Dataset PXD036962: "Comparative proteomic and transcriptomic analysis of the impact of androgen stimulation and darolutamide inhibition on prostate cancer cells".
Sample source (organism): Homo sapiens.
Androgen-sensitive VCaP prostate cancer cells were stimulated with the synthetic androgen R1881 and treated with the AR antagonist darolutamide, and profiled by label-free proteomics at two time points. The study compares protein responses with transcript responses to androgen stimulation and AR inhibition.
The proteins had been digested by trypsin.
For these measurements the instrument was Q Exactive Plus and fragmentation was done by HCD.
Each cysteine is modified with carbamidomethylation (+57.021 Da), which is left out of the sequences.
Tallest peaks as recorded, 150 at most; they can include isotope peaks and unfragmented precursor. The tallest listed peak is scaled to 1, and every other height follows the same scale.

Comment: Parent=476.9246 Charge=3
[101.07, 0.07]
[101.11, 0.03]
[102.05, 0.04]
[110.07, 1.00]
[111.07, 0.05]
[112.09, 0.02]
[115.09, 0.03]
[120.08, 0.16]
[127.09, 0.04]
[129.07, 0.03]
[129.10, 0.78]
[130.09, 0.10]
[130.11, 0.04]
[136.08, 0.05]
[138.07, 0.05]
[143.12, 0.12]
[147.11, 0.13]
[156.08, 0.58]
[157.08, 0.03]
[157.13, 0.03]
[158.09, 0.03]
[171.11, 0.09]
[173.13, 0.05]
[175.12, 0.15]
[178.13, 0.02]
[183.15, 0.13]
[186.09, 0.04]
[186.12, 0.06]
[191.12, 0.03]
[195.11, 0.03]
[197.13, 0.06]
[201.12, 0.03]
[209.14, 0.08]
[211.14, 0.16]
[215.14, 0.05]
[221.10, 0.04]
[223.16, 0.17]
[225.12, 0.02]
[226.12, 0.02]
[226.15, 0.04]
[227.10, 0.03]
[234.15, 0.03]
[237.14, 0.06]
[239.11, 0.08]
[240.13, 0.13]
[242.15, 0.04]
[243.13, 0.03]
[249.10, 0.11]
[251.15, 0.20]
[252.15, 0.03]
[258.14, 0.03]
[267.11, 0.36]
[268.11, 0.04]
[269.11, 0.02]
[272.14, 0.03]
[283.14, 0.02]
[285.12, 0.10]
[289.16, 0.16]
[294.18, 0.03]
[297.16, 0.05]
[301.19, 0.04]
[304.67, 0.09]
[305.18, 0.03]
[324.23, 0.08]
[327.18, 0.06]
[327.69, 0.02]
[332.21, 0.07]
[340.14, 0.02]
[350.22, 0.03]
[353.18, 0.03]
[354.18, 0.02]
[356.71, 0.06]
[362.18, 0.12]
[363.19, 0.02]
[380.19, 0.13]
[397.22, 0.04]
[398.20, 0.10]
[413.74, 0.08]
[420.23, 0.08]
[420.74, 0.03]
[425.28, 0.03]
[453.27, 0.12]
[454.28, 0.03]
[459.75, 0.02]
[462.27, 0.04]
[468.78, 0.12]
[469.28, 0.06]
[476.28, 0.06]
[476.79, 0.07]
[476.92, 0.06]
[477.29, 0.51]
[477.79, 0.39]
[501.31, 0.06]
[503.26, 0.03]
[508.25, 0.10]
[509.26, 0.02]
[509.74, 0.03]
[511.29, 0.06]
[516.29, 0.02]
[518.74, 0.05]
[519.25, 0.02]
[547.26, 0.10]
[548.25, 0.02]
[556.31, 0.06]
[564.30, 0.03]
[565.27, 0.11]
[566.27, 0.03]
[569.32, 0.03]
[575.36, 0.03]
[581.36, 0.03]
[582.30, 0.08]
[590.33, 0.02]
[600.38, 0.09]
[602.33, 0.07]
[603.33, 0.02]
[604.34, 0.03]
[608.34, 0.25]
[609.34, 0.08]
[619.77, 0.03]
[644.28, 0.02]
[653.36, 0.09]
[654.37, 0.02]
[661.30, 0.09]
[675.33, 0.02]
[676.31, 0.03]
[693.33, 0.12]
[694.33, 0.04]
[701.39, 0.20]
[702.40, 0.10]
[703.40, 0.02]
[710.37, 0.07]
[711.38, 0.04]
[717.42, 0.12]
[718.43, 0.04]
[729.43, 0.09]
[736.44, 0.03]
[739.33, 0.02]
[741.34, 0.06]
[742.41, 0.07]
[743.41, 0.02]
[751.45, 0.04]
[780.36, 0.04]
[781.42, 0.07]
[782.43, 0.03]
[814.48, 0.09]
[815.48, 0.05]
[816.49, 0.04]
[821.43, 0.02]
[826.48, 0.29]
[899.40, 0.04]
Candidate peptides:
1) HELQGQKPLLEH, 99%
Mods: none
Chemical formula: C63H101N19O19
Calculated mass: 1427.7521 Da
Precursor error: -0.1 ppm
Explained intensity: 35%
Cleavages seen: 10 of 11
Source protein: Protein FAM114A2 (FAM114A2, Q9NRY5)
Protein's organism: Homo sapiens
Observed mass: 1427.752 Da
Order taken from the database: H1-E2
Marked peaks: immonium H (110.07), y1 (156.08), b2 (267.11), y5 (608.34), b3 (380.19), int PLLE (453.27), b6 (693.33), b3-H2O (362.18), b5 (565.27), b2-H2O (249.10), y2 (285.12), y3 (398.20), b5-H2O (547.26), b4 (508.25), y5^2 (304.67), y5+i (609.34), a2 (239.11), int PLL (324.23), immonium Q (101.07), precursor^3 (476.92), y4 (511.29), immonium H+i (111.07), y1-H2O (138.07), immonium E (102.05), b2+i (268.11), b6+i (694.33), b6-NH3 (676.31), y6 (736.44), y5^2+i (305.18), y1+i (157.08), int PLLE+i (454.28), immonium K (101.11), b5+i (566.27), b3-H2O+i (363.19), y5-H2O (590.33), b9^2 (516.29), b4+i (509.26), b8^2 (459.75), b6-H2O (675.33), b5^2 (283.14)
Another precursor seems to contribute: KPEVGGVIR/2 at m/z 477.79, with y1 (175.12), b2 (226.15), y5 (501.31), y6 (600.38), y7 (729.43), y8 (826.48)